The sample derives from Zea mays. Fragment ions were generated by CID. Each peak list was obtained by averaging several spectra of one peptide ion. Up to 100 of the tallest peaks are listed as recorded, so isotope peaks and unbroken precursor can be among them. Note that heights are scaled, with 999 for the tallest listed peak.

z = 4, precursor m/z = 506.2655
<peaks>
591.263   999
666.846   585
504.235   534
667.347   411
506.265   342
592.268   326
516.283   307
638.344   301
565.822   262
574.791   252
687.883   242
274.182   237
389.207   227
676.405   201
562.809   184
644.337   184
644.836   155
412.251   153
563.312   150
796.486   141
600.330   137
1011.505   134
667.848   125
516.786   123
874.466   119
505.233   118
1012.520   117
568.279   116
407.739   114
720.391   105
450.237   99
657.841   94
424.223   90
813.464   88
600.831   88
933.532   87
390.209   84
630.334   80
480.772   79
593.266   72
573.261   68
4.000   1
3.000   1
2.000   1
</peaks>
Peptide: AIHQLLHFAVSDVSDDVR
Assignment confidence: 99%
Theoretical neutral mass: 2021.0330 Da; Intensity explained: 69%; Residues whose order the peaks leave open: A1-Q4, S11-D12, V17-R18
What each peak is: 274.182 y2; 389.207 y3; 504.235 y4; 591.263 y5; 450.237 b4; 676.405 b6; 813.464 b7; 480.772 b8²⁺; 516.283 b9²⁺; 565.822 b10²⁺; 666.846 b12²⁺; 573.261 y5-H2O; 600.330 b11-H2O²⁺; 657.841 b12-H2O²⁺; 506.265 precursor⁴⁺; 1011.505 precursor²⁺; 390.209 y3+i; 505.233 y4+i; 516.786 b9²⁺+i; 592.268 y5+i; 593.266 y5+2i; 600.831 b11-H2O²⁺+i; 667.347 b12²⁺+i; 667.848 b12²⁺+2i